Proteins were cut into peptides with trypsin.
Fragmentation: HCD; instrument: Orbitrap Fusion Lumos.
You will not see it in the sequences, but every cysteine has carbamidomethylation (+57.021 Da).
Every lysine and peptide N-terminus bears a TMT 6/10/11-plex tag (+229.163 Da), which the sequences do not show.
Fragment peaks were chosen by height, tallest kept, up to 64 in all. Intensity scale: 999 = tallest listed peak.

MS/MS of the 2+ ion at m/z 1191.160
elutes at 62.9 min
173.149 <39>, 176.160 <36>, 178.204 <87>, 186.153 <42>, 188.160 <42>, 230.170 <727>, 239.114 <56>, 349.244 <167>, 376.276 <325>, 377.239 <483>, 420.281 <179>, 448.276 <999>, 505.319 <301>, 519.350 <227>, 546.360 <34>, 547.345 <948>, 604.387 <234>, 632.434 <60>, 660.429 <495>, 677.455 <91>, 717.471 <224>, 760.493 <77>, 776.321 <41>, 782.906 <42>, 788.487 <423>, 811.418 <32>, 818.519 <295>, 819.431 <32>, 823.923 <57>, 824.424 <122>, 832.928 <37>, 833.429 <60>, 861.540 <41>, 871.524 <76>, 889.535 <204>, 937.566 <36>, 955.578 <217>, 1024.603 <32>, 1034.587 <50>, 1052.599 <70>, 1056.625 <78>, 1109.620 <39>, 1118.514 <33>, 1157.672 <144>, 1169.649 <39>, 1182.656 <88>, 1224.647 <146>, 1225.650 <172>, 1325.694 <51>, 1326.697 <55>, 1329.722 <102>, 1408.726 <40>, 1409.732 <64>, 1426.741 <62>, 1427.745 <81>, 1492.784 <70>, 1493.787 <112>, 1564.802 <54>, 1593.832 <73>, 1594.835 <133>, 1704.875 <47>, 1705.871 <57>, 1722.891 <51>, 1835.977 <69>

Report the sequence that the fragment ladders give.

The precursor is at m/z 1191.160, its charge is 2+, and its neutral mass is 2380.305 Da.

y-ion ladder, read starting at the C-terminus, from H2O plus a proton (19.018):
y1 376.276: +357.258 = K(+229.16)
y2 505.319: +129.043 = E
y3 604.387: +99.068 = V
y4 717.471: +113.084 = L/I
y5 818.519: +101.048 = T
y6 955.578: +137.059 = H
y7 1056.625: +101.047 = T
y8 1157.672: +101.047 = T
y10 1329.722: +172.050 = a gap (could be D + G, in either order)
y11 1492.784: +163.062 = Y
y12 1593.832: +101.048 = T
From: last y ion; to: whole peptide (MH+); difference: 787.48 = a gap of unknown composition

In the b series, reading runs from the N-terminus and begins at a proton (1.007):
b1 377.239: +376.232 = F with the terminal +229.16
b2 448.276: +71.037 = A
b3 547.345: +99.069 = V
b4 660.429: +113.084 = L/I
b5 788.487: +128.058 = Q
b6 889.535: +101.048 = T
b7 1052.599: +163.064 = Y
b8 1109.620: +57.021 = G
b9 1224.647: +115.027 = D
b10 1325.694: +101.047 = T
b11 1426.741: +101.047 = T

Peptide: FAVLQTYGDTTHTLVEK | calculated mass: 2380.304 Da. The ladders do not distinguish L from I.

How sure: 0.99
Fragment annotation: 230.170 (tag ion), 239.114 (internal TH), 349.244 (a1), 376.276 (y1), 377.239 (b1), 420.281 (a2), 448.276 (b2), 505.319 (y2), 519.350 (a3), 547.345 (b3), 604.387 (y3), 632.434 (a4), 660.429 (b4), 717.471 (y4), 760.493 (a5), 788.487 (b5), 818.519 (y5), 823.923 (b13-H2O++), 832.928 (b13++), 833.429 (b13++ iso1), 861.540 (a6), 871.524 (b6-H2O), 889.535 (b6), 937.566 (y6-H2O), 955.578 (y6), 1024.603 (a7), 1034.587 (b7-H2O), 1052.599 (b7), 1056.625 (y7), 1109.620 (b8), 1157.672 (y8), 1182.656 (p-NH3++), 1224.647 (b9), 1225.650 (b9 iso1), 1325.694 (b10), 1326.697 (b10 iso1), 1329.722 (y10), 1408.726 (b11-H2O), 1409.732 (b11-H2O iso1), 1426.741 (b11), 1427.745 (b11 iso1), 1492.784 (y11), 1493.787 (y11 iso1), 1593.832 (y12), 1594.835 (y12 iso1), 1704.875 (y13-NH3), 1705.871 (y13-NH3 iso1)